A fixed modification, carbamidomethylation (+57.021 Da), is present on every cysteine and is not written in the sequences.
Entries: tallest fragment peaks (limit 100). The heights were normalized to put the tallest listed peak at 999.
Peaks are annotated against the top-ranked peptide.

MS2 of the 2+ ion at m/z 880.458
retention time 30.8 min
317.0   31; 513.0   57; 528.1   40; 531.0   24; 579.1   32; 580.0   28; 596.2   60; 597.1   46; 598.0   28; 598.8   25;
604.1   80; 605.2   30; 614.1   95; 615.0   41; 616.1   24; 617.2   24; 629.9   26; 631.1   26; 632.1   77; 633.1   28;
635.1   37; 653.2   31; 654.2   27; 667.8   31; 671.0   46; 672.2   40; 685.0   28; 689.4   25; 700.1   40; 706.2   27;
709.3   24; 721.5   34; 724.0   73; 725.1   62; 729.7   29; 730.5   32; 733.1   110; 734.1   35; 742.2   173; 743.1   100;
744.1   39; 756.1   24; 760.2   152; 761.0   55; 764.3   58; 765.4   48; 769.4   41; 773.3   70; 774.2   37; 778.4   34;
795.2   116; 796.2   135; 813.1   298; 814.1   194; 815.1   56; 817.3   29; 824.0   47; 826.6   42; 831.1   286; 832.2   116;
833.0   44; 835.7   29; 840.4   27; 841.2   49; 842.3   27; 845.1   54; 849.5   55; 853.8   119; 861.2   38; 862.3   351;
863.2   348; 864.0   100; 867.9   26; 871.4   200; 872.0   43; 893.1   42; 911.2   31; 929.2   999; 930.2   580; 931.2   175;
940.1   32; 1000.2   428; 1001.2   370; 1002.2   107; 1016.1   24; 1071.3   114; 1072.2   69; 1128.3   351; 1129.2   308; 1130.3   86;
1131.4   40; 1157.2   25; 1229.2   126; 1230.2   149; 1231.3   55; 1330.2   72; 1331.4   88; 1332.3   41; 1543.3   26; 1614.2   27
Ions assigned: 317.0: y3; 733.1: y7; 832.2: y8; 929.2: y9; 1000.2: y10; 1071.3: y11; 1128.3: y12; 1229.2: y13; 729.7: y15²⁺; 531.0: b5; 632.1: b6; 760.2: b8; 831.1: b9; 513.0: b5-H2O; 614.1: b6-H2O; 671.0: b7-H2O; 742.2: b8-H2O; 813.1: b9-H2O; 871.4: p-H2O²⁺; 633.1: b6 iso1; 734.1: y7 iso1; 833.0: y8 iso1; 930.2: y9 iso1; 1072.2: y11 iso1; 1129.2: y12 iso1
Best match: LTSQTTGAAPVEGETVAK
Confidence in the match: 99%
Other contenders: nothing close
Modifications: none
Matched intensity: 50%
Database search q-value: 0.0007
Stretches of unproven order: L1-S3, Q4-T5, E12-T15, V16-K18

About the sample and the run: Digested with trypsin. Fragmentation | CID. The fragment scans are low resolution (about ±0.5 m/z).